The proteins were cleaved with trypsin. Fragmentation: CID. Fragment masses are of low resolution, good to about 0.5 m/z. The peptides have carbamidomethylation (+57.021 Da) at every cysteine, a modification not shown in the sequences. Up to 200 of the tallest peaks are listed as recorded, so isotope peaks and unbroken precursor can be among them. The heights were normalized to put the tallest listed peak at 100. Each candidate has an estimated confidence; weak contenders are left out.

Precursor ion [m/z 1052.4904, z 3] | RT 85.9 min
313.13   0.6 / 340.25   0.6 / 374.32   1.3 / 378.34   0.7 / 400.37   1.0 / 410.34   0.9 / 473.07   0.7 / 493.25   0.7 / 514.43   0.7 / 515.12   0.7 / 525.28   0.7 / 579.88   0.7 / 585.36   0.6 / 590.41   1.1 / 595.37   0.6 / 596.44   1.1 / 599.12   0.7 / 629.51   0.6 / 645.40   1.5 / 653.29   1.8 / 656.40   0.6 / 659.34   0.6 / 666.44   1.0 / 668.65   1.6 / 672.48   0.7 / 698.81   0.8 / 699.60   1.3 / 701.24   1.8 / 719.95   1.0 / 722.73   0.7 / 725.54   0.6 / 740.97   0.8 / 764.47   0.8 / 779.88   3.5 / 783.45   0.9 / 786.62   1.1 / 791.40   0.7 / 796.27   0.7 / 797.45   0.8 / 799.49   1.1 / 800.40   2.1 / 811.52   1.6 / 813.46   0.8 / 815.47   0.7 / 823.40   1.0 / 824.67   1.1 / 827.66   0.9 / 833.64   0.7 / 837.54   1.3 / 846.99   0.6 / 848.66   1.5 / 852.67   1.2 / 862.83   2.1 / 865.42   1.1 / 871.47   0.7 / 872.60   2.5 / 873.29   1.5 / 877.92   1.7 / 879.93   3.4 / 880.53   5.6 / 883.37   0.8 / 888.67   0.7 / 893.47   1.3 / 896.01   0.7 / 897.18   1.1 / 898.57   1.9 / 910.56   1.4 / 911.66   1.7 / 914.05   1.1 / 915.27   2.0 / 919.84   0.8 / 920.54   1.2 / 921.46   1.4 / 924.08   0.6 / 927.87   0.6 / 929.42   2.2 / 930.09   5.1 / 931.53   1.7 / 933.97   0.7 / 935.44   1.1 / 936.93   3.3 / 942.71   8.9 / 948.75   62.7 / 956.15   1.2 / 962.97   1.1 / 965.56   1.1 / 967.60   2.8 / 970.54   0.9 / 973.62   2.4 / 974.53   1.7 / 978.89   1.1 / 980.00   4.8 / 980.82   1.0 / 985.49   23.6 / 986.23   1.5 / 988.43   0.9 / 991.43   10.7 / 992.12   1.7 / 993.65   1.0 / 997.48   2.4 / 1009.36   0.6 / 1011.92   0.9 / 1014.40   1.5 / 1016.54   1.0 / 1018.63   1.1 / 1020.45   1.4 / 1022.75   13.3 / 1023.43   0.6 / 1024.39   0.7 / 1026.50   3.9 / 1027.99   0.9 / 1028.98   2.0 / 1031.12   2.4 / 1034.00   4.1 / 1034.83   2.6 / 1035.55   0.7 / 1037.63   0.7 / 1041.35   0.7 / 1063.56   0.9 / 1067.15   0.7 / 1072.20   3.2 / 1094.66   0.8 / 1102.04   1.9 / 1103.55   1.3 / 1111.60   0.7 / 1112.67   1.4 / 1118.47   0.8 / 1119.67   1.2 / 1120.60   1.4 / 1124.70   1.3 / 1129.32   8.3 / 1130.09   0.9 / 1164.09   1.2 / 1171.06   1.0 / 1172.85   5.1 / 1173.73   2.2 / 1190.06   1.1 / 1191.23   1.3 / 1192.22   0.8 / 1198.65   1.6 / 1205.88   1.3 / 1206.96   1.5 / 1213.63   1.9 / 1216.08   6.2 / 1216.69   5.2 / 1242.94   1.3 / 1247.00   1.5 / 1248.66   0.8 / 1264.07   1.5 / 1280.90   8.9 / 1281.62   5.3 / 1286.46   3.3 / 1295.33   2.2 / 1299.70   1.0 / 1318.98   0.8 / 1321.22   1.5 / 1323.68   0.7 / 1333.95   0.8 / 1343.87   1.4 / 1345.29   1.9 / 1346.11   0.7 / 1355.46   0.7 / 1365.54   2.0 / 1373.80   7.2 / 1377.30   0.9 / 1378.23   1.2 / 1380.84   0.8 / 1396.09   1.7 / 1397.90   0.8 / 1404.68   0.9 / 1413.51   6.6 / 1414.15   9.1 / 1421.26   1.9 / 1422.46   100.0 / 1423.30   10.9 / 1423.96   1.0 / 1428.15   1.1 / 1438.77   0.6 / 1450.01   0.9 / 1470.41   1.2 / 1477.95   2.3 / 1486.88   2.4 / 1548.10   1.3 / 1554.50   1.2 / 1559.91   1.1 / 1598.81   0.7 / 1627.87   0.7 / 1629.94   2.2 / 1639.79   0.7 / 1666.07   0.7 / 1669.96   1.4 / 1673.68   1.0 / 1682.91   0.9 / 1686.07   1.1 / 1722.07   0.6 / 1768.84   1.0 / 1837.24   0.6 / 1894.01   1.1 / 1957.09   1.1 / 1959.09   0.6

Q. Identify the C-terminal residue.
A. It is lysine (K).

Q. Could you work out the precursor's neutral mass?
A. Evaluating 3 × (m/z − 1.00728) gives 3154.449 Da.

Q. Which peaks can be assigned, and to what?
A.
ion	m/z
y14^2	779.88
y15	1629.94
y16^2	872.60
y17^2	929.42
y18^2	1022.75
y19^2	1072.20
y20^2	1129.32
y21^2	1172.85
y22^2	1216.08
y23^2	1280.90
y25^2	1373.80
y26^2	1422.46
y26^3	948.75
y27^3	991.43
y26-18^3	942.71
b12-17	1281.62
a10 or y27-18^3	985.49

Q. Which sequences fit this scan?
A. LAQPGEESSNVWNNAGTGHSALCELNYTK[+8.0142] (0.99)